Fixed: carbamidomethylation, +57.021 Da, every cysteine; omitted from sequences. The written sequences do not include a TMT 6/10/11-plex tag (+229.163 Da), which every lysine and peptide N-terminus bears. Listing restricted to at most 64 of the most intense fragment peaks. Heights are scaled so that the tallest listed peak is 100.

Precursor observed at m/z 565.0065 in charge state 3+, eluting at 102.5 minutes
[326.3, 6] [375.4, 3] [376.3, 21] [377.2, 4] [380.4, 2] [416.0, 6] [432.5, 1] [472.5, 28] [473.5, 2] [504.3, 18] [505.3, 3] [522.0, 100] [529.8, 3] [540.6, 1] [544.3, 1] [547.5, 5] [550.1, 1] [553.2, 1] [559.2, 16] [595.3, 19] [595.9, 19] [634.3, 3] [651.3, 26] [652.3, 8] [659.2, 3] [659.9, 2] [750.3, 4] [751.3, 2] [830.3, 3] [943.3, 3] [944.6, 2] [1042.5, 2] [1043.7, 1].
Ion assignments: y3++ = 326.3, y1 = 376.3, y1 iso1 = 377.2, b7++ = 416.0, b8++ = 472.5, y2 = 504.3, y2 iso1 = 505.3, b9++ = 522.0, precursor-H2O+++ = 559.2, b10++ = 595.3, y3-NH3 = 634.3, y3 = 651.3, y3 iso1 = 652.3, b11++ = 659.2, y4 = 750.3, y4 iso1 = 751.3, b7 = 830.3, b8 = 943.3, b9 = 1042.5, b9 iso1 = 1043.7
First choice: SGNTVAALVFQK
Probability correct: 0.99
Alternative assignments: none found
Calculated monoisotopic mass: 1691.9976 Da
Intensity explained: 86%
Backbone bonds with an ion: 5 of 11
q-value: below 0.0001
Protein's organism: Mus musculus

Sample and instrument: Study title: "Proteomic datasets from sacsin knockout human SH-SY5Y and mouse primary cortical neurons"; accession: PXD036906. Sample: Mus musculus. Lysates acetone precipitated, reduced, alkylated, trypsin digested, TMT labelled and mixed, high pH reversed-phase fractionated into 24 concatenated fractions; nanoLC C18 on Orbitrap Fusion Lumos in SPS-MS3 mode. Cleaved with trypsin. MS2 fragmentation method: CID. Fragment m/z values are accurate only to about 0.5.